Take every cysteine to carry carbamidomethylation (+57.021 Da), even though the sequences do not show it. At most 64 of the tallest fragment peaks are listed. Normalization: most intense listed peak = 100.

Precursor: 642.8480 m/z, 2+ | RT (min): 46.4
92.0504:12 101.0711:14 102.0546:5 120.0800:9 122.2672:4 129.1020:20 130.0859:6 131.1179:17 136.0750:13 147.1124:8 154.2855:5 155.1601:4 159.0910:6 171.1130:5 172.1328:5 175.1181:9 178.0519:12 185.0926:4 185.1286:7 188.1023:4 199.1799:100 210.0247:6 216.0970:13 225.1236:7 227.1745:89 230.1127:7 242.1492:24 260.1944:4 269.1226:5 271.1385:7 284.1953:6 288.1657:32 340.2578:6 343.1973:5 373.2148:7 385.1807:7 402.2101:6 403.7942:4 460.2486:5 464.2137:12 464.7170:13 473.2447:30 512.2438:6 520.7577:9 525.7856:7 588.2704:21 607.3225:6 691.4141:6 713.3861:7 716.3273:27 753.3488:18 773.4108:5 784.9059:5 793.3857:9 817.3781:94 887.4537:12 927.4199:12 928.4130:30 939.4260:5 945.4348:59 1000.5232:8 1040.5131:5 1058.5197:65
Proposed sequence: LIIQTQDSNPR [99%]
Mods: none; Molecular formula: C54H93N17O19; Matched intensity: 64%; Bond coverage: 7 of 10; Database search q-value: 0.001; Stretches of unproven order: S8-P10
Annotated peaks: {"175.12": "y(1)", "473.24": "y(4)", "588.27": "y(5)", "716.33": "y(6)", "817.38": "y(7)", "945.43": "y(8)", "1058.52": "y(9)", "227.17": "b(2)", "340.26": "b(3)", "927.42": "y(8)-18", "928.41": "y(8)-17", "464.21": "y(8)-18^2+", "1040.51": "y(9)-18", "520.76": "y(9)-18^2+", "199.18": "a(2)", "230.11": "int. QT", "242.15": "int. IQ", "343.20": "int. IQT", "101.07": "immonium Q", "464.72": "y(8)-18^2+ M+1"}

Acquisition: Recorded for this sample: organism: bacterioplankton community (unclassified bacteria); material: seawater, 0.2-3 µm filter fraction (free-living bacteria); setting: coastal North Sea, 1 m depth, spring phytoplankton bloom; time: sampling day 7; time of day: 9 pm (late); fraction: gel slice 19. Protease for the digest: trypsin. Setup: Q Exactive, HCD.